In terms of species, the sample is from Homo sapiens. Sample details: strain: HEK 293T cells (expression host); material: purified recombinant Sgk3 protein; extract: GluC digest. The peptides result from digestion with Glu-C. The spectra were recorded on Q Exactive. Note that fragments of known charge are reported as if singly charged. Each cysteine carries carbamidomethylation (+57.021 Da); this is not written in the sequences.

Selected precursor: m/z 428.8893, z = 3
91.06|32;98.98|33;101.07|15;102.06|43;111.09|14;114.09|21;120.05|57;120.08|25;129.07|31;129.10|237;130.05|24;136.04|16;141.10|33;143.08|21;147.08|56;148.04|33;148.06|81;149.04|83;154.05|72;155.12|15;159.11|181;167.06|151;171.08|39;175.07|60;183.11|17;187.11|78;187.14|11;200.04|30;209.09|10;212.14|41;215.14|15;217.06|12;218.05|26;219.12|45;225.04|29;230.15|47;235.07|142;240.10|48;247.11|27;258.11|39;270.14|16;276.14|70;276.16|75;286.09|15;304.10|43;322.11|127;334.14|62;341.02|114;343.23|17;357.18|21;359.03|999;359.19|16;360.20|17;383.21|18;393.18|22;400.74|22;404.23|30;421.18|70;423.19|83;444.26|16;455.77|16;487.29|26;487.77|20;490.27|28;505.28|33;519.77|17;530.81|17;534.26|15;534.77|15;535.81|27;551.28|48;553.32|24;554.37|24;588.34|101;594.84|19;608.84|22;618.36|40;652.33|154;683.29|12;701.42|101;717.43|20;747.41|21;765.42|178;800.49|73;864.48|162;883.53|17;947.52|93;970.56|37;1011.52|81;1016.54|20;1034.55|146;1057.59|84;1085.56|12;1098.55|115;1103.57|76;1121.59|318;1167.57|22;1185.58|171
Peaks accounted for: y1 at 148.06, y2 at 276.16, y3 at 423.19, y4 at 551.28, y5 at 652.33, y6 at 765.42, y6++ at 383.21, y7 at 864.48, y8 at 1011.52, y9 at 1098.55, y10 at 1185.58, b2 at 187.11, b4 at 421.18, y1-H2O at 130.05, y3-CH4SO at 359.19, y4-CH4SO at 487.29, y4-NH3 at 534.26, y5-CH4SO at 588.34, y6-CH4SO at 701.42, y6-H2O at 747.41, y7-CH4SO at 800.49, y8-CH4SO at 947.52, y9-CH4SO at 1034.55, y10-CH4SO at 1121.59, y10-H2O at 1167.57, b4-CH4SO at 357.18, a2 at 159.11, a4 at 393.18, int SSM(ox)-H2O at 304.10, int SSM(ox) at 322.11, int SM(ox)V at 334.14, int LTK at 343.23, int M(ox)VL at 360.20, int KM(ox)K at 404.23, int LTKM(ox) at 490.27, int TKM(ox)K at 505.28, immonium E at 102.06
Interpretation: VSSM(ox)VLTKM(ox)KE
Assignment confidence: 99%
PTMs: oxidation on M4 and oxidation on M9
Calculated mass: 1283.6465 Da
Bonds covered: 10 of 10
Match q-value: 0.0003
Protein: Heat shock cognate 71 kDa protein (HSPA8, P11142)
Species: Homo sapiens